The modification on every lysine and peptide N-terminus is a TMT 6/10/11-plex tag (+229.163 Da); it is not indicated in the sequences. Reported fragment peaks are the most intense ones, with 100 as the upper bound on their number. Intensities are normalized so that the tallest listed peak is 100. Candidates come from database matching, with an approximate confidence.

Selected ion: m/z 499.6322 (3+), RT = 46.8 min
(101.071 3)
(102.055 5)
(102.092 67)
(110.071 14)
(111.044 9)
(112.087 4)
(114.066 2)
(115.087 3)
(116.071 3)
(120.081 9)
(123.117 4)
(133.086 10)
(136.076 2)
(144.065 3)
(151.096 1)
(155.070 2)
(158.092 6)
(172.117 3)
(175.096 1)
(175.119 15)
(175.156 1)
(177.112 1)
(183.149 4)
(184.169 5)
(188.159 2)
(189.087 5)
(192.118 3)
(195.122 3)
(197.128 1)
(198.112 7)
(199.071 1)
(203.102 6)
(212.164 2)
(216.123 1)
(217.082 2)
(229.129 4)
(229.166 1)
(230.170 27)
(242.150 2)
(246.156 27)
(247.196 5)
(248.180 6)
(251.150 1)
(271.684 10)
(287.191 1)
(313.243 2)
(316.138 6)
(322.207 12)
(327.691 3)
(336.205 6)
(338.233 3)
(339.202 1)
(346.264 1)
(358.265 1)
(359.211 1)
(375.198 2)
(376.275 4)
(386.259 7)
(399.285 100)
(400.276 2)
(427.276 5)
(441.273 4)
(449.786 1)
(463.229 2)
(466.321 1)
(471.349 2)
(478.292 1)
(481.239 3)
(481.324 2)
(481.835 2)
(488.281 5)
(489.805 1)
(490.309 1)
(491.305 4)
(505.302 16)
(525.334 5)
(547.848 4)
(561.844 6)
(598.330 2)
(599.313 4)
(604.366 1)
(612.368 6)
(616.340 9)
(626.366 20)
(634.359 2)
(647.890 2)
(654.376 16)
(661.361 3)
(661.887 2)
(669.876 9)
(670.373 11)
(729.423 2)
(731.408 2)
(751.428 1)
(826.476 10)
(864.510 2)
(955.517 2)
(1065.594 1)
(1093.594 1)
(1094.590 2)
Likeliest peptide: GVREPIQLEAR
Confidence in the match: 0.99
Error: +4.9 ppm; Protein: Gametocyte-implicated protein (Q8WQK6); Protein positions: 155-165; Species: Plasmodium falciparum; Measured neutral mass: 1495.875 Da; Cleavage: one end was not made by the enzyme
Peaks accounted for: 101.071 (immonium Q) | 102.055 (immonium E) | 112.087 (immonium R-NH3) | 158.092 (y1-NH3) | 175.119 (y1) | 229.129 (y2-NH3) | 230.170 (intact tag) | 246.156 (y2) | 271.684 (b3^2) | 287.191 (b1) | 327.691 (b4-NH3^2) | 336.205 (b4^2) | 339.202 (internal-PIQ) | 358.265 (a2) | 375.198 (y3) | 386.259 (b2) | 441.273 (b6^2) | 488.281 (y4) | 505.302 (b7^2) | 525.334 (b3-NH3) | 561.844 (b8^2) | 598.330 (y5-H2O) | 599.313 (y5-NH3) | 616.340 (y5) | 626.366 (b9^2) | 654.376 (b4-NH3) | 661.887 (b10^2) | 729.423 (y6) | 751.428 (b5-NH3) | 826.476 (y7) | 864.510 (b6-NH3) | 955.517 (y8) | 1094.590 (y9-NH3)

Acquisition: The sample derives from Plasmodium falciparum. Conditions of this sample: material: schizont-infected erythrocytes; genotype: PfAIP-2xFKBP-GFP with mCherry-FRB-BirA* ligase; extract: streptavidin enrichment of biotinylated proteins; method: TMT labelling, nanoLC-MS/MS Q Exactive Plus, positive DDA; mixed samples: rapalog-treated and untreated. The enzyme used for digestion was trypsin.